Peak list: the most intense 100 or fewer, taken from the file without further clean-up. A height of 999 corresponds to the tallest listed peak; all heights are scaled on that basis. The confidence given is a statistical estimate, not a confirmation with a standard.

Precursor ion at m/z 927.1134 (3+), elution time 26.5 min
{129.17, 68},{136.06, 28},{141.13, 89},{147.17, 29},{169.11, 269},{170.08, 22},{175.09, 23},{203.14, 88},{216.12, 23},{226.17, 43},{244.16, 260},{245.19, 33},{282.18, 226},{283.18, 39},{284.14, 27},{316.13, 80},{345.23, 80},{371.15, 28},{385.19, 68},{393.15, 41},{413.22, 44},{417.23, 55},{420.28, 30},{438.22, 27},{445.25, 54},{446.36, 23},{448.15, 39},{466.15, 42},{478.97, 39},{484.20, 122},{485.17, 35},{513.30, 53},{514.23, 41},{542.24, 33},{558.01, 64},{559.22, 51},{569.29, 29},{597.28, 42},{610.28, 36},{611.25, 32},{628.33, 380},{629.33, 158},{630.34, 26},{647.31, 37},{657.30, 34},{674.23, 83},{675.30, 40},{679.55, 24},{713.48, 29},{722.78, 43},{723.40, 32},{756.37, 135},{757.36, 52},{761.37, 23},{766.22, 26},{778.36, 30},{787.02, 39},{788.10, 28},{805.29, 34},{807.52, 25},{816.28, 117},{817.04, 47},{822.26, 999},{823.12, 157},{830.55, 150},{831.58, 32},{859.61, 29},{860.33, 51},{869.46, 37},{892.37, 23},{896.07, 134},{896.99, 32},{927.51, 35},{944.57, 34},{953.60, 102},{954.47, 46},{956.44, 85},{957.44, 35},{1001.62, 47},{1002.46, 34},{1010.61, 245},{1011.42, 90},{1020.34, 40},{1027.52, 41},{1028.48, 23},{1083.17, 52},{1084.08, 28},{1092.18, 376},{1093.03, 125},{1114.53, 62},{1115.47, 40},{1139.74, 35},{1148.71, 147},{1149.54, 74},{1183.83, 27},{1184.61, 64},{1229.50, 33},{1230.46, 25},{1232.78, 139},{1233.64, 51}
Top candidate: SDIPALYNDMSQSQDSASIKPWTPK
Estimated probability: 99%
Competing matches: none
Modifications: none | Chemical formula: C121H187N31O42S | Monoisotopic mass: 2778.3171 Da | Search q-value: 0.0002 | From protein: Telomere-associated protein RIF1 (Rif1, Q9XZ34) | Residues: 721-745
Ion assignments: Imm-Y = 136.06 | y1 = 147.17 | a2 = 175.09 | b2 = 203.14 | y2-18 = 226.17 | y2 = 244.16 | b3 = 316.13 | y3 = 345.23 | b4 = 413.22 | b5 = 484.20 | b5 iso1 = 485.17 | y4-18 = 513.30 | b6 = 597.28 | y5-18 = 610.28 | y5 = 628.33 | y5 iso1 = 629.33 | y18(3+) = 674.23 | y6 = 756.37 | y6 iso1 = 757.36 | y14(2+) = 787.02 | y22(3+) = 822.26 | y15(2+) = 830.55 | y7 = 869.46 | y16(2+) = 896.07 | y17(2+) = 953.60 | y18(2+) = 1010.61 | y9 = 1027.52 | y9 iso1 = 1028.48 | y19(2+) = 1092.18 | y10 = 1114.53 | y10 iso1 = 1115.47 | y20(2+) = 1148.71 | y22(2+) = 1232.78

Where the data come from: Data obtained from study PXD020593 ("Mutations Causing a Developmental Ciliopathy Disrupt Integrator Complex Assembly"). The study covers Drosophila melanogaster and Homo sapiens. Digestion protease: trypsin. Data were collected on Orbitrap Fusion. Expect fragment mass errors of up to 0.5 m/z.